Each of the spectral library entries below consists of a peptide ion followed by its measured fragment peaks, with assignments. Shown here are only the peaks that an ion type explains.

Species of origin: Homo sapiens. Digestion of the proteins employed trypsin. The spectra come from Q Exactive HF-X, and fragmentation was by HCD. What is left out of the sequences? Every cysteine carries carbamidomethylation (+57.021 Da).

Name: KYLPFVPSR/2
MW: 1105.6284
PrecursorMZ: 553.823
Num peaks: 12
120.082 16 immonium F
175.119 14 y_1
274.156 9 b_2-H2O
292.170 10 b_2
351.704 11 y_6²⁺
359.203 16 y_3
377.255 11 a_3
387.240 28 b_3-H2O
405.252 24 b_3
702.397 100 y_6
815.476 28 y_7
978.543 23 y_8
Probability correct: 99%

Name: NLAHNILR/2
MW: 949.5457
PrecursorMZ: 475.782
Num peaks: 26
110.072 26 immonium H
175.119 26 y_1
181.109 4 int AH-CO
200.140 100 a_2
209.104 12 int AH
211.109 7 b_2-NH3
228.135 39 b_2
252.110 5 int HN
271.178 4 a_3
282.146 5 b_3-NH3
288.204 7 y_2
299.172 9 b_3
318.187 4 y_5-NH3²⁺
323.147 5 int AHN
326.699 59 y_5²⁺
362.218 35 y_6²⁺
365.194 4 int HNI
401.292 9 y_3
418.757 10 y_7²⁺
436.232 8 b_4
467.268 15 p-NH3²⁺
515.331 43 y_4
635.365 5 y_5-NH3
652.391 65 y_5
706.397 4 y_6-NH3
723.428 84 y_6
Probability correct: 99%

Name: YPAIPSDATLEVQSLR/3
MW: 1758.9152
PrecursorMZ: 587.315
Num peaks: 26
102.055 15 immonium E
136.076 30 immonium Y
173.129 31 int SL-CO
175.119 67 y_1
183.113 32 int SL-H2O
200.140 53 int VQ-CO
201.124 47 int SL
215.140 20 int TL
228.135 23 int VQ
229.118 20 int EV
243.134 14 int LE
282.180 17 int PAI
288.204 20 y_2
332.161 31 b_3
375.241 47 y_3
417.254 15 a_4
445.247 17 b_4
486.272 14 y_4-NH3
503.295 85 y_4
602.365 86 y_5
714.383 16 y_6-NH3
731.408 100 y_6
815.392 18 b_8
844.489 32 y_7
898.431 25 b_9-H2O
916.446 21 b_9
Probability correct: 99%